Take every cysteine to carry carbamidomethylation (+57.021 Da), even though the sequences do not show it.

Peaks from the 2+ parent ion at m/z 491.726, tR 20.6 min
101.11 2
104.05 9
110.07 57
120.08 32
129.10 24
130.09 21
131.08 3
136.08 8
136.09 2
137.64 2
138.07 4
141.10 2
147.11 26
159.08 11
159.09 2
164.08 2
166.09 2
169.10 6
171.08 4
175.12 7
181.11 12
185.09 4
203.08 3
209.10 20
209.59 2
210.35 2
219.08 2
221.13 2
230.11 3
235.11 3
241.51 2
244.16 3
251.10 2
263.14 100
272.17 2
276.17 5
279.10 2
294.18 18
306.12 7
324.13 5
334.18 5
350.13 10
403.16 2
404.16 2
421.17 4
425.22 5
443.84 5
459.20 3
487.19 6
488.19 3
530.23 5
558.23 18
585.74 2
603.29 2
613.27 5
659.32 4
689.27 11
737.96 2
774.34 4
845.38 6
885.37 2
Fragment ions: y(1) (147.11) | y(2) (294.18) | y(3) (425.22) | y(5) (659.32) | y(6) (774.34) | y(7) (845.38) | b(2) (209.10) | b(3) (324.13) | b(4) (487.19) | b(5) (558.23) | b(6) (689.27) | y(1)-H2O (129.10) | y(1)-NH3 (130.09) | y(2)-H2O (276.17) | b(3)-H2O (306.12) | a(2) (181.11) | a(4) (459.20) | a(5) (530.23) | int(AM) (203.08) | int(YA) (235.11) | int(DY-CO) (251.10) | int(DY) (279.10) | int(ADY) (350.13) | int(ADYA) (421.17) | Imm-K (101.11) | Imm-M (104.05) | Imm-H (110.07) | Imm-F (120.08) | Imm-Y (136.08)
Putative IDs:
#1 HADYAMFK (very high, 99%)
Formula: C45H63N11O12S | Theoretical neutral mass: 981.4378 Da | Intensity explained: 63% | Cleavages seen: 7 of 7 | From protein: Fibrinogen gamma chain (fgg, A0A1S3RF10) | Location: 278-285 | Taxon: Salmo salar | Order not shown by the fragments: none

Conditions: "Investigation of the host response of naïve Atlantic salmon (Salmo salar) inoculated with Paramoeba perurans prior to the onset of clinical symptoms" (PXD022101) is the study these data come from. Species of origin: Salmo salar. Sample conditions: material: blood serum. The digest was prepared with trypsin. Instrument and fragmentation method: Q Exactive, HCD.